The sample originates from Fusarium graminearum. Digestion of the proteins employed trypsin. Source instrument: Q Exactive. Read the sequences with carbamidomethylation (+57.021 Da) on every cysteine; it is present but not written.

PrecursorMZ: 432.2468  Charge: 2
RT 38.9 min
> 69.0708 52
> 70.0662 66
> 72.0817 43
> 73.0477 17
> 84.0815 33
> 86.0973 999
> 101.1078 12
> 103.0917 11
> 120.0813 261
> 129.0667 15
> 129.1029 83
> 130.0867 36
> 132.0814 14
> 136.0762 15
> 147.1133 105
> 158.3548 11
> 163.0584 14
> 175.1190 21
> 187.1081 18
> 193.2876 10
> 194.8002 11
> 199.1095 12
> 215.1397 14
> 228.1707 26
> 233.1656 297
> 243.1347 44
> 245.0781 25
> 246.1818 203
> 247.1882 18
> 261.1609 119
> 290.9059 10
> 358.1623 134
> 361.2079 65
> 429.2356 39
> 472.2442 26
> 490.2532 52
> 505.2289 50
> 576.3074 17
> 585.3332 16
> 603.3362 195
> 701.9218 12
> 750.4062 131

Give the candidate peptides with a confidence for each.
IFLEDVK
Chance of being right: 99%

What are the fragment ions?
* 72.08 = imm V
* 84.08 = imm K-NH3
* 86.10 = imm L/I
* 101.11 = imm K
* 120.08 = imm F
* 129.10 = y1-H2O
* 130.09 = y1-NH3
* 147.11 = y1
* 215.14 = internal LE-CO
* 228.17 = y2-H2O
* 233.17 = a2
* 243.13 = internal LE
* 245.08 = internal ED
* 246.18 = y2
* 261.16 = b2
* 358.16 = internal LED
* 361.21 = y3
* 472.24 = y4-H2O
* 490.25 = y4
* 505.23 = internal FLED
* 603.34 = y5
* 750.41 = y6

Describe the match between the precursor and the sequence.
The calculated m/z equals 432.2473; accordingly, the error equals -1.1 ppm.

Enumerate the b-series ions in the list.
b2.

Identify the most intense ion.
The peak at m/z 86.0973 comes from imm L/I, that is, the immonium ion of leucine or isoleucine.

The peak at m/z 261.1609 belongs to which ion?
m/z 261.1609 is b2: the first 2 residues (IF), charge 1+.